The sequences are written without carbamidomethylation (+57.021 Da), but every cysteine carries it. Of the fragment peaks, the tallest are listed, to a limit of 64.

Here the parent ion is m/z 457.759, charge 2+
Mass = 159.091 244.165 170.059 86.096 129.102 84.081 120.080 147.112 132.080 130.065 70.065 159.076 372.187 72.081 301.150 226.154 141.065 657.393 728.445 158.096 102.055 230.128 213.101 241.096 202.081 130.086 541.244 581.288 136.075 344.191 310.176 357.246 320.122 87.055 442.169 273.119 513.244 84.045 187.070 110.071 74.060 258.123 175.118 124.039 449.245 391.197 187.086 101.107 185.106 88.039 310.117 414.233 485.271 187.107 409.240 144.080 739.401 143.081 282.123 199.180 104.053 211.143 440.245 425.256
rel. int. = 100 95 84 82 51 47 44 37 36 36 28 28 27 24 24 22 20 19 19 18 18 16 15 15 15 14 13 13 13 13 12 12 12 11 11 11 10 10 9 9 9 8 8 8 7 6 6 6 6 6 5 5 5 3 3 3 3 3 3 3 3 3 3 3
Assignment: WASNVLPK
Posterior probability: 98%
Calculated mass: 913.5022 Da; Backbone bonds with an ion: 4 of 7; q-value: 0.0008; Protein match: Dynamin-like GTPase OPA1, mitochondrial (MEDL_40727, A0A8S3TBF0); Location: 412-419; Measured neutral mass: 913.503 Da; Stretches of unproven order: W1-A2, S3-V5
Annotated peaks:
y1 +K: 147.112
y2 +P: 244.165
y3 +L: 357.246
y6 +SNV: 657.393
b2 +WA: 258.123
y1-H2O: 129.102
y1-NH3: 130.086
y2-H2O: 226.154
b4-NH3: 442.169
b5-NH3: 541.244
a2: 230.128
p-NH3²⁺: 449.245
internal-ASN: 273.119
internal-SNV: 301.150
internal-ASNV: 372.187
internal-SNVL: 414.233
immonium P: 70.065
immonium V: 72.081
immonium K-NH3: 84.081
immonium L/I: 86.096
immonium N: 87.055
immonium K: 101.107
immonium W: 159.091

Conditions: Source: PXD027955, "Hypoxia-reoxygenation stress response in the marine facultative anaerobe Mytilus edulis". Sampled organism(s): Mytilus edulis. The sample: material: digestive gland mitochondria; extract: phosphoprotein enrichment; treatment: hypoxia-reoxygenation (10 min anoxia, 15 min reoxygenation). Enzyme used for proteolysis: trypsin. Instrument for these spectra: Q Exactive.